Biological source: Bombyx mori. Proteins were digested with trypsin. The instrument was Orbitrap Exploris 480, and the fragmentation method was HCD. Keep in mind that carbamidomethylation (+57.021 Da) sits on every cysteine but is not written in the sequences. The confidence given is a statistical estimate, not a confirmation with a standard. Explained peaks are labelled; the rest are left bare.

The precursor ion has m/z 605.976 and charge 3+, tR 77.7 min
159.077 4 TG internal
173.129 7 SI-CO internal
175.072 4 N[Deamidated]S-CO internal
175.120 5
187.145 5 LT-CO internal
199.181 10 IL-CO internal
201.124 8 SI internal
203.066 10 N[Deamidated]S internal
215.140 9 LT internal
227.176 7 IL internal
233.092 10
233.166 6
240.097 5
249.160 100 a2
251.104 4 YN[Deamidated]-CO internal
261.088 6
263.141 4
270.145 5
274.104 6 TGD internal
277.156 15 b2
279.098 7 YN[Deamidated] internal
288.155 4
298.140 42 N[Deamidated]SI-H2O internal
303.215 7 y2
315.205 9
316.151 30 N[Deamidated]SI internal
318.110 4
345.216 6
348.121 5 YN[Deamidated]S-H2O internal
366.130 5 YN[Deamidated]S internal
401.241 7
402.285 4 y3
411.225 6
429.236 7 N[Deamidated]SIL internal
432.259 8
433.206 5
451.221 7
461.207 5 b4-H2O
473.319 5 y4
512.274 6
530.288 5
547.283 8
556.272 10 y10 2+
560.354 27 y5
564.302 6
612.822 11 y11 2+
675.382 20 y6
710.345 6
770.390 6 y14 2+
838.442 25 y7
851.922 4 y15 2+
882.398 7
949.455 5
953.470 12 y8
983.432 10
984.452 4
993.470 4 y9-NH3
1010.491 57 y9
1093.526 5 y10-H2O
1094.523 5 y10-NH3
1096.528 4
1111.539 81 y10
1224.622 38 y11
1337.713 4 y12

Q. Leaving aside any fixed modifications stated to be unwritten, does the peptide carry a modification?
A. Yes, it is modified: deamidation on N3.

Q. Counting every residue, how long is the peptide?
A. 16 amino acid residues.

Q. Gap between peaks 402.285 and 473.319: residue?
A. Observed difference: 71.034. Matching residue: alanine (A). Residue mass: 71.037.

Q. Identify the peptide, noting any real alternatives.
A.
- LYN[Deamidated]SILTGDYDSAVRK - 0.98